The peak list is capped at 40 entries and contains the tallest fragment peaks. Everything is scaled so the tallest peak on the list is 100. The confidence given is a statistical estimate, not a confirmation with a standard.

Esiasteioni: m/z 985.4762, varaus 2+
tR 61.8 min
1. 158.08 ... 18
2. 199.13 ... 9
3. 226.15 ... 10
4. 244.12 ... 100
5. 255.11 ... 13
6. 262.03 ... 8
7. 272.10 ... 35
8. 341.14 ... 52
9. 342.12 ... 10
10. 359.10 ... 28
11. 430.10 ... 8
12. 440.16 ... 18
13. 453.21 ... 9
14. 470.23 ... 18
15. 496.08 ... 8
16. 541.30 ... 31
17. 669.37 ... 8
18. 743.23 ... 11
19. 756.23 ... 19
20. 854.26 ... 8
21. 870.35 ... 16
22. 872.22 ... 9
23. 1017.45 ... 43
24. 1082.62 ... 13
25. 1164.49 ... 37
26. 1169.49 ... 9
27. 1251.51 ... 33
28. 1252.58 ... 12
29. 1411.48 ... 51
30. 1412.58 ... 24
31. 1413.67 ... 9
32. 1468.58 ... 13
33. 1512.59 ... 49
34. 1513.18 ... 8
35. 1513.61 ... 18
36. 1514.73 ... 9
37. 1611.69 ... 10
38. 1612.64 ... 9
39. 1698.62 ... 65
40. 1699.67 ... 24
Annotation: 470.23 is y4+, 541.30 is y5+, 669.37 is y6+, 756.23 is y7+, 870.35 is y8+, 1017.45 is y9+, 1164.49 is y10+, 1251.51 is y11+, 1411.48 is y12+, 1512.59 is y13+, 1611.69 is y14+, 1698.62 is y15+, 359.10 is b3+, 158.08 is y1-NH3+, 255.11 is y2-NH3+, 453.21 is y4-NH3+, 341.14 is b3-H2O+, 440.16 is b4-H2O+, 244.12 is a2+, 430.10 is a4+, 272.10 is y2+ or b2+, 1252.58 is y11+ M+1, 1612.64 is y14+ M+1, 1699.67 is y15+ M+1
Potential peptides:
* [Carbamidomethyl]-TISVTC[Carbamidomethyl]SFFNSQAPTPR, 0.60
* other, 0.40

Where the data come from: Enzymatic digestion was performed using trypsin. Fragmented using HCD. Fragment m/z values are accurate only to about 0.5.